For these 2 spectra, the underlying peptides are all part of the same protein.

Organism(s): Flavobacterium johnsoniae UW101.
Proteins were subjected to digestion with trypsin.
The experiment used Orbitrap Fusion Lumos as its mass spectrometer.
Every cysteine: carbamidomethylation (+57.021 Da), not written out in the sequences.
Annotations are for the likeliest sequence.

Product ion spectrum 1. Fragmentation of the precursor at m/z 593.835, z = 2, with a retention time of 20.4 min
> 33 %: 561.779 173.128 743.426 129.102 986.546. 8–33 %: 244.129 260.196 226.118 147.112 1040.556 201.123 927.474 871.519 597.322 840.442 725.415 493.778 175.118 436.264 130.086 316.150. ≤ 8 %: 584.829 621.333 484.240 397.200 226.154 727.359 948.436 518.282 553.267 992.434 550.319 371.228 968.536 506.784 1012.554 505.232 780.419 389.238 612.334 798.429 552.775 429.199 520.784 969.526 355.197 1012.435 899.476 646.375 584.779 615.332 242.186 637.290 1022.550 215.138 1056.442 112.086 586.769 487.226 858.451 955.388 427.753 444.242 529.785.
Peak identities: [(147.112, "y1"), (260.196, "y2"), (389.238, "y3"), (518.282, "y4"), (646.375, "y5"), (743.426, "y6"), (871.519, "y7"), (436.264, "y7++"), (986.546, "y8"), (493.778, "y8++"), (550.319, "y9++"), (201.123, "b2"), (316.150, "b3"), (444.242, "b4"), (798.429, "b7"), (927.474, "b8"), (1040.556, "b9"), (520.784, "b9++"), (129.102, "y1-H2O"), (130.086, "y1-NH3"), (242.186, "y2-H2O"), (371.228, "y3-H2O"), (725.415, "y6-H2O"), (427.753, "y7-NH3++"), (968.536, "y8-H2O"), (969.526, "y8-NH3"), (780.419, "b7-H2O"), (1022.550, "b9-H2O"), (173.128, "a2"), (899.476, "a8"), (584.829, "parent-H2O++"), (226.154, "internal KP"), (244.129, "internal DK"), (355.197, "internal PKE"), (484.240, "internal PKEE"), (597.322, "internal PKEEL")]
What it could be:
- SIDKPKEELK: 99%

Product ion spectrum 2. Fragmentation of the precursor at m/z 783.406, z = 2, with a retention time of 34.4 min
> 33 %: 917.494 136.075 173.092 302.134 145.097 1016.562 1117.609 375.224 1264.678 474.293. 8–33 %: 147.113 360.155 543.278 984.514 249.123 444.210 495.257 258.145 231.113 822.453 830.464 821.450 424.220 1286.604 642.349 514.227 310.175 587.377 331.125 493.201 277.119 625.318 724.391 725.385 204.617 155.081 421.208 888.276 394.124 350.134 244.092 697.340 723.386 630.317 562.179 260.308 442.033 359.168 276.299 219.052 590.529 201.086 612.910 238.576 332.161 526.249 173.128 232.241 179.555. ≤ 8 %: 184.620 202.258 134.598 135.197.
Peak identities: [(147.113, "y1"), (375.224, "y3"), (474.293, "y4"), (587.377, "y5"), (830.464, "y7"), (917.494, "y8"), (1016.562, "y9"), (1117.609, "y10"), (1264.678, "y11"), (173.092, "b2"), (302.134, "b3"), (258.145, "y2-H2O"), (155.081, "b2-H2O"), (145.097, "a2"), (201.086, "internal AE"), (231.113, "internal FT-H2O"), (244.092, "internal NE"), (249.123, "internal FT"), (277.119, "internal EF"), (331.125, "internal SNE"), (444.210, "internal SNEI")]
What it could be:
- TAEFTVSNEIVVEK: 99%

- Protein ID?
  Candidate beta-glucosidase Glycoside hydrolase family 3 (Fjoh_3392, A5FEF5).

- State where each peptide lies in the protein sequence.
  SIDKPKEELK (720-729), TAEFTVSNEIVVEK (785-798).

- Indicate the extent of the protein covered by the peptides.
  They account for 24 of the protein's 814 residues (3%).